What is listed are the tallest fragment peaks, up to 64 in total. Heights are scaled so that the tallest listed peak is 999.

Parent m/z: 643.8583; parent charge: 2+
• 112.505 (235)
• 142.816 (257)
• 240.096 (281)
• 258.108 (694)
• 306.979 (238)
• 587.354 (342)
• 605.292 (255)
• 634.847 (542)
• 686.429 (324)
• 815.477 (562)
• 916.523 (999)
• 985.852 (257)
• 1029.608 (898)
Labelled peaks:
y5 587.354
y6 +V 686.429
y7 +E 815.477
y8 +T 916.523
y9 +I 1029.608
b2 +EQ 258.108
b2-H2O 240.096
precursor-H2O^2 634.847
ID: EQITEVANRVK
Confidence in the match: 99%
Modified residues: none | Elemental formula: C54H95N17O19 | Calculated mass: 1285.6990 Da | Share of listed intensity explained: 79% | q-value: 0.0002 | Protein's organism: Eubacterium maltosivorans | Observed mass: 1285.702 Da | Residues the ladder does not order: E1-Q2, A7-K11

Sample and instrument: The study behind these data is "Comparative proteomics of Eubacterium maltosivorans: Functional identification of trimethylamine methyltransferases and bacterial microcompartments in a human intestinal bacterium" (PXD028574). The biological source of the sample is Eubacterium maltosivorans. Protease for the digest: trypsin. Acquired on Orbitrap Exploris 480 with HCD.